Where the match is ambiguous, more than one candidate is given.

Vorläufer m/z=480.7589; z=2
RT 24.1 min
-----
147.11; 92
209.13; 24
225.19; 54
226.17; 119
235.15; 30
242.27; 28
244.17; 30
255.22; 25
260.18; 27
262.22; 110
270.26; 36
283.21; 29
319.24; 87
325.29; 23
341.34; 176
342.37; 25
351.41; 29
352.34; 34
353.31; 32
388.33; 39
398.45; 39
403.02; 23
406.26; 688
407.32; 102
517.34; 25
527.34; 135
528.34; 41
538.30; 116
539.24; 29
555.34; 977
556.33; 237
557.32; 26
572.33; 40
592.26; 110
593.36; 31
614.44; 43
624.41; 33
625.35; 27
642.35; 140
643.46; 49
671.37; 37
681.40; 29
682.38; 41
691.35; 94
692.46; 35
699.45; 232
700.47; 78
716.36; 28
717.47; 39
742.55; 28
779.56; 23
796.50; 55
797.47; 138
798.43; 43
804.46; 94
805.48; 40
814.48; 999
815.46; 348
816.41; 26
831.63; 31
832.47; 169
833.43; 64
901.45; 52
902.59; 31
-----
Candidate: RIVGESGDK 99%
PTMs: none; Chemical formula: C39H69N13O15; Calculated monoisotopic mass: 959.5036 Da; Precursor error: -0.4 ppm; Intensity explained: 82%; Bonds covered: 7 of 8; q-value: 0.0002; Protein: Signal peptidase I (lepB, Q6MPK1); Position in protein: 104-112; Species: Bdellovibrio bacteriovorus; Precursor neutral mass: 959.503 Da
Matched peaks:
147.11	y1
242.27	a2
244.17	y2-H2O
262.22	y2
270.26	b2
319.24	y3
341.34	a3
352.34	b3-NH3
406.26	y4
407.32	y4 iso1
517.34	y5-H2O
527.34	a5
538.30	b5-NH3
539.24	b5-NH3 iso1
555.34	b5
556.33	b5 iso1
592.26	y6
593.36	y6 iso1
614.44	a6
624.41	b6-H2O
642.35	b6
643.46	b6 iso1
681.40	b7-H2O
682.38	b7-NH3
691.35	y7
692.46	y7 iso1
699.45	b7
700.47	b7 iso1
796.50	b8-H2O
797.47	b8-NH3
798.43	b8-NH3 iso1
804.46	y8
805.48	y8 iso1
814.48	b8
815.46	b8 iso1

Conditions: Recorded for this sample: organism: Bdellovibrio bacteriovorus; material: cells; extract: sucrose gradient top fraction (soluble cytosolic proteins); method: LTQ Orbitrap Velos, CID, 120 min stepped gradient. Cleavage enzyme: trypsin. Fragmentation = CID. Fragments were measured at unit resolution, so match them within 0.5 m/z.